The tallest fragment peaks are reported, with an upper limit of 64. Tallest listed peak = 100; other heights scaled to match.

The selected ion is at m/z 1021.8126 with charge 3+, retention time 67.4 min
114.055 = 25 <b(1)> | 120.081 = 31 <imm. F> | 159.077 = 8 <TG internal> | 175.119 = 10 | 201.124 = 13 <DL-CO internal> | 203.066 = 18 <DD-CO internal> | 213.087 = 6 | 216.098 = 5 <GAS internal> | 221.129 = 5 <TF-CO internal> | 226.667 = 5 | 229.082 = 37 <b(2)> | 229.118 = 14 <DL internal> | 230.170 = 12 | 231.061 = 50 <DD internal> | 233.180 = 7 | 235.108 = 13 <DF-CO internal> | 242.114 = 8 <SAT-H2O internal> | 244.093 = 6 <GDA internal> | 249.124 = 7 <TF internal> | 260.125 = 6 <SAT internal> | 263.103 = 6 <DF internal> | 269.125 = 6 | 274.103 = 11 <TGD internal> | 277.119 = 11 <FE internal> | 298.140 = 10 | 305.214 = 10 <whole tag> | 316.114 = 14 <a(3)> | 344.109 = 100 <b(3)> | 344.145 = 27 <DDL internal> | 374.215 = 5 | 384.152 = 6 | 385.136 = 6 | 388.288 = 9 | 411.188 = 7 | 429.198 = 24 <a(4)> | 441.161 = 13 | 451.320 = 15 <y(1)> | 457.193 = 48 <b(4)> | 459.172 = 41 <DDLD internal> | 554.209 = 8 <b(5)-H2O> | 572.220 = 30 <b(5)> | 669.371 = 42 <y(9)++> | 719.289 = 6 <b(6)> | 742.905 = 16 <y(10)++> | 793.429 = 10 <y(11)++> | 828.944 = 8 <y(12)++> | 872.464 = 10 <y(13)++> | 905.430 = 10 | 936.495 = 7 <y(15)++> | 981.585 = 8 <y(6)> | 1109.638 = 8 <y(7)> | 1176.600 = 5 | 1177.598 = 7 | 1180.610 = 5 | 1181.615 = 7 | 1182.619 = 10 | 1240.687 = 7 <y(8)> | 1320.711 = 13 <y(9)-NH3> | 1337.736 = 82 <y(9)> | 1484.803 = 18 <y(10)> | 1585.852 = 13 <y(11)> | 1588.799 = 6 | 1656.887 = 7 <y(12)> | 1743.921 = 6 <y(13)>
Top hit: (ac)-ADDLDFETGDAGASATFPMQCSALRK(tmtpro) [firm]
Modified residues: acetylation on the N-terminus and a TMTpro tag on K26 | Calculated monoisotopic mass: 3062.4286 Da | Precursor error: -4.1 ppm | Backbone bonds with an ion: 16 of 25 | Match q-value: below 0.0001 | Precursor neutral mass: 3062.416 Da | Order taken from the database: E7-A11, G12-A13, C21-R25

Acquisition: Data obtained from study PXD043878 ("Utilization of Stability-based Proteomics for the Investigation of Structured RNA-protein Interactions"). The sample derives from Homo sapiens. Sample details: strain: LNCaP; material: nuclear lysate. Peptides were generated by digestion with trypsin. Spectra were recorded on Orbitrap Exploris 480 using HCD fragmentation.